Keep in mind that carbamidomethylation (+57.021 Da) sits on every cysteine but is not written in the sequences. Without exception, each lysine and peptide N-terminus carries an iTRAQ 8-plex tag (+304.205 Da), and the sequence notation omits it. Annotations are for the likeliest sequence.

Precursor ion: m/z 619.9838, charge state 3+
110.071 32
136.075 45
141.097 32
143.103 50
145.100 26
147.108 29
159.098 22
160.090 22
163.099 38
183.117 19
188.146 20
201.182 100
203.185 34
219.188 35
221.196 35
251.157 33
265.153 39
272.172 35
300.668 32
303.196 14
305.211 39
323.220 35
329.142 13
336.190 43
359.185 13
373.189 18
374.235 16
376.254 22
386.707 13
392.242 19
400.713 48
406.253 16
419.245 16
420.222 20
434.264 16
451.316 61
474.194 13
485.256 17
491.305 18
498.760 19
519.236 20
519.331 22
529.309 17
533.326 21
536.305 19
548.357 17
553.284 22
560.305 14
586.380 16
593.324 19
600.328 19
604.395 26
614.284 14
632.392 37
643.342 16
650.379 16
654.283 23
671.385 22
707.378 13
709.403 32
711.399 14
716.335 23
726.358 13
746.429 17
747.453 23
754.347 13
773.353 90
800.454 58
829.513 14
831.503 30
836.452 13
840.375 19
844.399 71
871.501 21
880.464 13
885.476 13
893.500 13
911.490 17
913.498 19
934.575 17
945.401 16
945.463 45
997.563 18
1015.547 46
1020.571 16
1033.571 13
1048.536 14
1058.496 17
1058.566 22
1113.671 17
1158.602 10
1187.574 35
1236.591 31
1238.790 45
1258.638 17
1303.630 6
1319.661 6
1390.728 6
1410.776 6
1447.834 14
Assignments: 553.284 y4 | 716.335 y5 | 773.353 y6 | 844.399 y7 | 1187.574 y10 | 392.242 b1 | 529.309 b2 | 265.153 b2²⁺ | 671.385 b4 | 336.190 b4²⁺ | 400.713 b5²⁺ | 913.498 b6 | 373.189 y3-NH3 | 110.071 imm. H | 136.075 imm. Y | 305.211 whole tag
Proposed peptide: SHAAELTAGYYNTR
Estimated probability: 0.99
Monoisotopic mass: 1856.9324 Da; Matched intensity: 24%; Backbone bonds with an ion: 9 of 13; Measured neutral mass: 1856.930 Da

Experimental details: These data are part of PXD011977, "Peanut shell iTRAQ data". Taxonomy: Arachis hypogaea. Recorded for this sample: run type: fraction series; material: shell; extract: high-pH reversed-phase peptide fraction; itraq channels: mixed treatment conditions. The proteins were cleaved with trypsin. Recorded on TripleTOF 5600.